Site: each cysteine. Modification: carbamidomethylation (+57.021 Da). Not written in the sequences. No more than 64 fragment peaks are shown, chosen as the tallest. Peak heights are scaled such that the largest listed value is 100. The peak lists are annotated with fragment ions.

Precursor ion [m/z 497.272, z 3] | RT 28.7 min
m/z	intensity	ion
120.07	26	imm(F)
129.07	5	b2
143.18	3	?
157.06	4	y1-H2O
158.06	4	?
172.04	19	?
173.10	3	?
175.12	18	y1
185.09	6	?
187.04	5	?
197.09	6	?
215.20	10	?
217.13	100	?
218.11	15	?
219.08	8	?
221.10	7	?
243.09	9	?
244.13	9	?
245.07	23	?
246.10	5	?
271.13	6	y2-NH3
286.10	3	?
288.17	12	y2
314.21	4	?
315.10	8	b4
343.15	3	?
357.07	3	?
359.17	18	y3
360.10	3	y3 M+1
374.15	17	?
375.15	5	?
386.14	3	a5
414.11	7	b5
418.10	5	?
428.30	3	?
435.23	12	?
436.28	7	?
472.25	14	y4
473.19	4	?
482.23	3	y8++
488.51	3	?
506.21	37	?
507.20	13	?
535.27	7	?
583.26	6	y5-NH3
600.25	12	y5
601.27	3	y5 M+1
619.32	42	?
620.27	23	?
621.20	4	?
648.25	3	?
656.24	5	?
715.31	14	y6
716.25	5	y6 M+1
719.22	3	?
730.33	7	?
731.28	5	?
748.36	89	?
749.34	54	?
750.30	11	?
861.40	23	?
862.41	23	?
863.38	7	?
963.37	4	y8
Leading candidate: AGGEVLTFDQLALR (99%)
Formula: C66H108N18O21
Calculated mass: 1488.7936 Da
Intensity explained: 21%
Bonds covered: 10 of 13
Source protein: Large ribosomal subunit protein eL18 (RpL18, Q9VS34)
Taxon: Drosophila melanogaster
Precursor neutral mass: 1488.794 Da
Order not shown by the fragments: A1-G2, G3-E4, T7-F8

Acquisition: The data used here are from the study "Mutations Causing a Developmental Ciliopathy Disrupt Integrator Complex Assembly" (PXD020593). Species in the dataset: Drosophila melanogaster and Homo sapiens. The proteins had been digested by trypsin. What were the spectra measured on? Orbitrap Fusion. The fragment scans are low resolution (about ±0.5 m/z).